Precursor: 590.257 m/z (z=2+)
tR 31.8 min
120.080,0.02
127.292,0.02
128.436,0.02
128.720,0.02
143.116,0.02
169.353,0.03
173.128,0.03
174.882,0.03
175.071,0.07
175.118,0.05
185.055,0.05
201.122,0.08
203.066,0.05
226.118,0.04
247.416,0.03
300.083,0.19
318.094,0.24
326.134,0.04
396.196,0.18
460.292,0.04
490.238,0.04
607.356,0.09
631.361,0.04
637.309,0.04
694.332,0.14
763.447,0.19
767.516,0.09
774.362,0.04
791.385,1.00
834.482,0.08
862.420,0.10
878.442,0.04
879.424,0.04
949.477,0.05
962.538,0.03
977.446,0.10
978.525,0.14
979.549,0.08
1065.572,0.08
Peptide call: DSDAPGFWER, probability 99%
Calculated monoisotopic mass: 1178.4993 Da; Intensity explained: 64%; Backbone bonds with an ion: 7 of 9; Protein: Sulfoxide reductase catalytic subunit YedY (yedY2, A0A0D8FVU4); Protein positions: 178-187; Organism: Ferrimicrobium acidiphilum; Observed mass: 1178.499 Da; Residues the ladder does not order: D1-S2, W8-E9
Annotation:
y1 +R: 175.12
y3 +WE: 490.24
y4 +F: 637.31
y5 +G: 694.33
y6 +P: 791.39
y6++: 396.20
y7 +A: 862.42
y8 +D: 977.45
b2 +DS: 203.07
b3 +D: 318.09
y6-NH3: 774.36
b2-H2O: 185.06
b3-H2O: 300.08
a2: 175.07
int(APG): 226.12
imm(F): 120.08

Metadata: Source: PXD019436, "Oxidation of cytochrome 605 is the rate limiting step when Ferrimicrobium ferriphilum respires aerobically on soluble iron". Sample species: Ferrimicrobium acidiphilum DSM 19497. Sample conditions: strain: DSM 19497; material: cells. Proteins were cut into peptides with trypsin. Mass spectrometer Orbitrap Fusion, fragmentation HCD.